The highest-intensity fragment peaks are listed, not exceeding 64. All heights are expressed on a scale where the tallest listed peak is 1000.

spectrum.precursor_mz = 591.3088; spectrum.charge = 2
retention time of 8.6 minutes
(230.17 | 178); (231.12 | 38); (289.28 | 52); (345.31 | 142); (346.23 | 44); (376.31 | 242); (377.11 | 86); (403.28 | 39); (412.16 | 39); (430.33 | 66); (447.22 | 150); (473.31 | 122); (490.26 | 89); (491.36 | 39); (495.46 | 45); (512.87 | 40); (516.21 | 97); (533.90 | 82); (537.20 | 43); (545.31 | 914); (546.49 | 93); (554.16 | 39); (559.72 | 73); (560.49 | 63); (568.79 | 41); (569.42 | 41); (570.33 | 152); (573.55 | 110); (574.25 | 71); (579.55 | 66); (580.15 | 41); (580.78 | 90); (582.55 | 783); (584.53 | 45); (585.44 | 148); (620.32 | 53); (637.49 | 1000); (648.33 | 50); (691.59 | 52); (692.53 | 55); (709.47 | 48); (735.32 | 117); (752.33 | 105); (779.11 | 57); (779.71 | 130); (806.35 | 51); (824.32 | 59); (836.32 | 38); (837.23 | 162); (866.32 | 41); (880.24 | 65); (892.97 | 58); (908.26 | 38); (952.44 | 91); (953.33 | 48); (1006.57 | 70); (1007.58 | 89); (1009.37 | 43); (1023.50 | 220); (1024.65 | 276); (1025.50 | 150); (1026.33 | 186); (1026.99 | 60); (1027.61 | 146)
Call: [+229.1629]-SIDFSGGNR
Confidence in the match: 0.99
Molecular formula: C47[13C]4H81N14[15N]O17
Precursor error: -0.8 ppm
Explained intensity: 46%
Bonds covered: 6 of 8
Protein: Low-density lipoprotein receptor-related protein 8 (LRP8, Q14114)
Observed mass: 1180.603 Da
Peptide ends: one end was not made by the enzyme
Residues whose order the peaks leave open: S1-I2, G7-N8
Matched peaks: y3 = 346.23 | y4 = 403.28 | b2 = 430.33 | y5-NH3 = 473.31 | y5 = 490.26 | y5 M+1 = 491.36 | b3 = 545.31 | b3 M+1 = 546.49 | p-H2O 2+ = 582.55 | y6-NH3 = 620.32 | y6 = 637.49 | b4 = 692.53 | y7-NH3 = 735.32 | y7 = 752.33 | b6 = 836.32 | b8 = 1007.58

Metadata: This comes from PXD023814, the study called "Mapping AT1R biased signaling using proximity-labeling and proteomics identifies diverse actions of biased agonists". The sample under study is from Homo sapiens. Sample conditions: material: cells (streptavidin-enriched proximity-labeled proteins); genotype: doxycycline-inducible AT1R-APEX overexpression; extract: biotin-streptavidin enrichment; method: TMT multiplexed labeling, Orbitrap. The digesting enzyme was trypsin. MS2 fragmentation method: CID. Fragment masses are of low resolution, good to about 0.5 m/z.